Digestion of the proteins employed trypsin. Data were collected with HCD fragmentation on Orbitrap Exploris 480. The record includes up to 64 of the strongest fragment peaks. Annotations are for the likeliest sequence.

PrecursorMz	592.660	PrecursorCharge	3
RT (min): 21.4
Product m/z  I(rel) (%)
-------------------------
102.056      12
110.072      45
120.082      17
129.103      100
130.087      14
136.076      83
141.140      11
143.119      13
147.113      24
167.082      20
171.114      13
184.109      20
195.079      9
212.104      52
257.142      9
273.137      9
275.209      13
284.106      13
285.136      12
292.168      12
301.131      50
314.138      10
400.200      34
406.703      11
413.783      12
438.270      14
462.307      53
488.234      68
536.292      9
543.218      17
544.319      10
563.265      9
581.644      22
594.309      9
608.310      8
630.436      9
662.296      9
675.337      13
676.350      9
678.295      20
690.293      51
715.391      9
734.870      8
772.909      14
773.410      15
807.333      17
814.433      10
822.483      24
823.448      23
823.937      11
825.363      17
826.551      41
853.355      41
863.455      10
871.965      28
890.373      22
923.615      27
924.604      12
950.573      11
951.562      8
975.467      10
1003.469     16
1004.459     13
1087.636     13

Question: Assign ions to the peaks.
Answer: 147.113 -> y1 +K, 630.436 -> y5, 826.551 -> y7 +PV, 413.783 -> y7^2, 923.615 -> y8 +P, 462.307 -> y8^2, 285.136 -> b2 +HF, 543.218 -> b4 +EE, 690.293 -> b5 +F, 853.355 -> b6 +Y, 129.103 -> y1-H2O, 130.087 -> y1-NH3, 257.142 -> a2, 662.296 -> a5, 825.363 -> a6, 102.056 -> Imm-E, 110.072 -> Imm-H, 120.082 -> Imm-F, 136.076 -> Imm-Y

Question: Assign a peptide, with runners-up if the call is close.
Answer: HFEEFYPPVIKKNK
Confidence: very strong, 98%

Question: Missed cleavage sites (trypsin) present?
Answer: 2, on the C-terminal side of K11 and K12.